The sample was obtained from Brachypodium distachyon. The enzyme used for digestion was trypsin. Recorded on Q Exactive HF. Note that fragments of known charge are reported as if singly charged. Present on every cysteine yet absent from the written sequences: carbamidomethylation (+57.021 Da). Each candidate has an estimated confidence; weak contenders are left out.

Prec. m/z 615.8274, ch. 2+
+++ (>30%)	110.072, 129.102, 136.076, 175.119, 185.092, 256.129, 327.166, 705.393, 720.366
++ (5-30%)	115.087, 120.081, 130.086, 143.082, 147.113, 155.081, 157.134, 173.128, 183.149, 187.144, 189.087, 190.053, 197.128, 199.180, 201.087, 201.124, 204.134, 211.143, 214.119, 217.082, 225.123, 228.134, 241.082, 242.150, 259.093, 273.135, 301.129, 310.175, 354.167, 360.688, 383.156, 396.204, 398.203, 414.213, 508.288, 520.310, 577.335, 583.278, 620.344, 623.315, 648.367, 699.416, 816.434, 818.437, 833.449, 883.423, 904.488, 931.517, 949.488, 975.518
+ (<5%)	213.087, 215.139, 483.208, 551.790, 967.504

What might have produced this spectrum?
#1 [Acetyl]-AAAAAQGAGPLYK, very high

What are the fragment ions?
int AA-CO (115.087) | y1-H2O (129.102) | y1-NH3 (130.086) | imm Y (136.076) | int AA (143.082) | y1 (147.113) | int GP (155.081) | int PL-CO (183.149) | b2 (185.092) | int PL (211.143) | int AAA (214.119) | a3 (228.134) | b3 (256.129) | y2 (310.175) | b4 (327.166) | b5 (398.203) | y4 (520.310) | y5 (577.335) | b7 (583.278) | y6 (648.367) | y7 (705.393) | y8 (833.449) | y9 (904.488) | y10 (975.518)

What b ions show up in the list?
b2, b3, b4, b5 and b7.